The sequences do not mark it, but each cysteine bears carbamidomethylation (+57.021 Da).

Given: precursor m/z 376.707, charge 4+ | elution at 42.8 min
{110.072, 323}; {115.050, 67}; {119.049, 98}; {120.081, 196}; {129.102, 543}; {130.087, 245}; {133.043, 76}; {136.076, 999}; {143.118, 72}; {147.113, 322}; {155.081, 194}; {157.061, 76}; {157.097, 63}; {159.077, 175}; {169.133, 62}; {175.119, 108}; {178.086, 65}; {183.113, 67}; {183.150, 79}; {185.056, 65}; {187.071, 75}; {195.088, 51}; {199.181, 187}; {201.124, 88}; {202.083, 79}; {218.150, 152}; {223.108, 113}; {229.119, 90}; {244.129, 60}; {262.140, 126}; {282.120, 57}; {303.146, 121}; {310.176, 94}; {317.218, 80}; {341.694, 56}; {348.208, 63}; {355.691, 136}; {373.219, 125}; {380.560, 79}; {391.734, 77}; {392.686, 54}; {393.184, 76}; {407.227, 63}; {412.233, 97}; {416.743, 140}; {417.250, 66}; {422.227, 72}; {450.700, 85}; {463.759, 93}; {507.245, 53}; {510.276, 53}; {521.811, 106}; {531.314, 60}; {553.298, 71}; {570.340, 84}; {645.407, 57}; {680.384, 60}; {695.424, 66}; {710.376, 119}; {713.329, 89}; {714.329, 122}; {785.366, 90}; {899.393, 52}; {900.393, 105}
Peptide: YSNPPIHGAHIVAK
ID confidence: 99%
Formula: C69H106N20O18
Theoretical neutral mass: 1502.7994 Da
Cleavages seen: 7 of 13
Observed mass: 1502.799 Da
Cleavage: one end was not made by the enzyme
Stretches of unproven order: Y1-N3, P5-I6, G8-I11
Annotation: 147.113 [y1+] | 218.150 [y2+] | 317.218 [y3+] | 695.424 [y7+] | 416.743 [y8++] | 521.811 [y10++] | 570.340 [y11++] | 380.560 [y11+++] | 129.102 [y1-H2O+] | 130.087 [y1-NH3+] | 201.124 [y2-NH3+] | 223.108 [a2+] | 110.072 [imm H] | 136.076 [imm Y]

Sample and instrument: The sample was obtained from Dreissena rostriformis bugensis. Experimental condition: material: digestive gland. Proteins were proteolysed with trypsin. Instrument used: Q Exactive HF-X.